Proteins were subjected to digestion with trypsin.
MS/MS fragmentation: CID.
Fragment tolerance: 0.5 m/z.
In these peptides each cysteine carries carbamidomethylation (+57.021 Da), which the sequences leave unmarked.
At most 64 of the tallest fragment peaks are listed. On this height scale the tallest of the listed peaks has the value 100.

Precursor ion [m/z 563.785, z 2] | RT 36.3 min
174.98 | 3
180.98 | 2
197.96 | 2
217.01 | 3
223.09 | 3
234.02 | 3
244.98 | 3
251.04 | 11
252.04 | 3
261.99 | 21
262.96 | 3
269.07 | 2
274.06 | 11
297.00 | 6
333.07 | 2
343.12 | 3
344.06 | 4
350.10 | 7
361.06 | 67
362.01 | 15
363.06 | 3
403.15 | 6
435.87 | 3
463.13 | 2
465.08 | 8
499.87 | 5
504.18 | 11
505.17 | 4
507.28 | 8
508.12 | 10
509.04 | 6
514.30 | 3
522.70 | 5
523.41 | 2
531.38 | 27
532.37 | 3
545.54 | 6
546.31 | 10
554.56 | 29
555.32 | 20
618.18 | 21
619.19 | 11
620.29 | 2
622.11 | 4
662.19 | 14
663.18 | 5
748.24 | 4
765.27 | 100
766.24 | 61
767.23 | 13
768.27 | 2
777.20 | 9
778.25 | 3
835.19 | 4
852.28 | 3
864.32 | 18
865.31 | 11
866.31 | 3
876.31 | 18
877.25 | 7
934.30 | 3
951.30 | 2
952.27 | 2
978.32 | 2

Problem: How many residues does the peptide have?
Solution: 9 residues in total.

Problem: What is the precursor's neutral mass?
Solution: Computed: 1125.555 Da. Method: (m/z − 1.00728) × 2.

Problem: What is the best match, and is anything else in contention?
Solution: LHVDPENFR 90%

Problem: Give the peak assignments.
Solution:
  174.98 y(1)
  223.09 a(2)
  251.04 b(2)
  274.06 y(4)-H2O²⁺
  350.10 b(3)
  465.08 b(4)
  507.28 y(8)²⁺
  554.56 precursor-H2O²⁺
  662.19 y(5)
  663.18 y(5) M+1
  777.20 y(6)
  778.25 y(6) M+1
  876.31 y(7)
  877.25 y(7) M+1
  934.30 b(8)-H2O

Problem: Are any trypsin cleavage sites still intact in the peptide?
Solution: None.

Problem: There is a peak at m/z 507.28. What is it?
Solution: Assignment for m/z 507.28: y(8)²⁺, i.e. the last 8 residues (HVDPENFR), charge 2+.

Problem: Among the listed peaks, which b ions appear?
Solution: b2, b3 and b4.